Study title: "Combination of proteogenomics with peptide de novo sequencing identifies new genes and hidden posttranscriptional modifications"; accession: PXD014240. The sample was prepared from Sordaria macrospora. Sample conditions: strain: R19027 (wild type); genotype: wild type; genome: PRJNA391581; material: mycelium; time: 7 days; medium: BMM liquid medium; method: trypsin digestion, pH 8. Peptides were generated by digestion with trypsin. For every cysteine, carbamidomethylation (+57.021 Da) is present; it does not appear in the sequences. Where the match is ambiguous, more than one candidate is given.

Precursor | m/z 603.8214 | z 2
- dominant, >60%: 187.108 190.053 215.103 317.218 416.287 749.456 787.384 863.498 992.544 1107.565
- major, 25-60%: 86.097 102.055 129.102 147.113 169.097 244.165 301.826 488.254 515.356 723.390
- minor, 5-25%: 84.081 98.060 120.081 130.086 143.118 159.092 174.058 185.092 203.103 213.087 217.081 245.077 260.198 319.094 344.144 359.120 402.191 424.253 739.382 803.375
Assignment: VDENFSVVGLK
How sure: very high, 99%
Close rivals: nothing close
Mods: none
Chemical formula: C54H87N13O18
Theoretical neutral mass: 1205.6292 Da
Matched intensity: 63%
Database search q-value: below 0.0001
Protein match: Rieske domain-containing protein (SMACR_09295, A0A8S9A1D5)
Protein positions: 447-457
Taxon: Sordaria macrospora
Neutral mass: 1205.628 Da
Order taken from the database: F5-S6
Interpreted peaks: 84.08 immonium K-NH3; 86.10 immonium L/I; 102.06 immonium E; 120.08 immonium F; 129.10 y1-H2O; 130.09 y1-NH3; 147.11 y1; 187.11 a2; 215.10 b2; 217.08 DE-CO internal; 245.08 DE internal; 260.20 y2; 317.22 y3; 344.14 b3; 359.12 DEN internal; 416.29 y4; 515.36 y5; 749.46 y7; 863.50 y8; 992.54 y9; 1107.57 y10